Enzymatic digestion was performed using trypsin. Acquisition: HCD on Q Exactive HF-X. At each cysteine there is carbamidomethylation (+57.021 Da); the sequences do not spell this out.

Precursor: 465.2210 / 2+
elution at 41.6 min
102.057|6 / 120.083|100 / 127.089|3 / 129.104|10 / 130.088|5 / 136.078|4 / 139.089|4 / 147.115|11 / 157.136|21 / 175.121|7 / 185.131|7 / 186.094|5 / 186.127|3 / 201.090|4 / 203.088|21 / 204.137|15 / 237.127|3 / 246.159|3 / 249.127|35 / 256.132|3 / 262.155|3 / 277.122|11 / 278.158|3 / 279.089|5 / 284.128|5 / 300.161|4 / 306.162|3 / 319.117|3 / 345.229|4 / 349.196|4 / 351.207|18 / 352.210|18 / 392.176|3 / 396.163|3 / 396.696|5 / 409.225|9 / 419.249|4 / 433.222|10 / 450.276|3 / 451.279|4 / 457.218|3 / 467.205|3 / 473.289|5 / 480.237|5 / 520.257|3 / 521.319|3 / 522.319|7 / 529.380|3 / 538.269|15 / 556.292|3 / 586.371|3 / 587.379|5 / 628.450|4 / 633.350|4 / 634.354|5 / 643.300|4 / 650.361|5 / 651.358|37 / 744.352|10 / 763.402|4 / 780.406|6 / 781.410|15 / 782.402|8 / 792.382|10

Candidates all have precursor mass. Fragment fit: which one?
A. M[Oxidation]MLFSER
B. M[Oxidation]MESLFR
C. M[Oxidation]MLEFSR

Candidate C. Counting the matched b and y ions gives 3 for A, 2 for B and 5 for C.

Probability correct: 0.90
Not ruled out: MM[Oxidation]LEFSR, probability 0.05
Assignments under the best match: 175.121 -> y1, 262.155 -> y2, 409.225 -> y3, 538.269 -> y4, 651.358 -> y5, 782.402 -> y6, 279.089 -> b2, 392.176 -> b3, 520.257 -> y4-H2O, 633.350 -> y5-H2O, 457.218 -> b4-CH4SO, 433.222 -> prec-CH4SO++, 102.057 -> imm(E), 120.083 -> imm(F)
Likely also present: FEEAVFGK (2+), giving 147.115 -> y1, 204.137 -> y2, 277.122 -> b2, 351.207 -> y3, 450.276 -> y4, 521.319 -> y5, 650.361 -> y6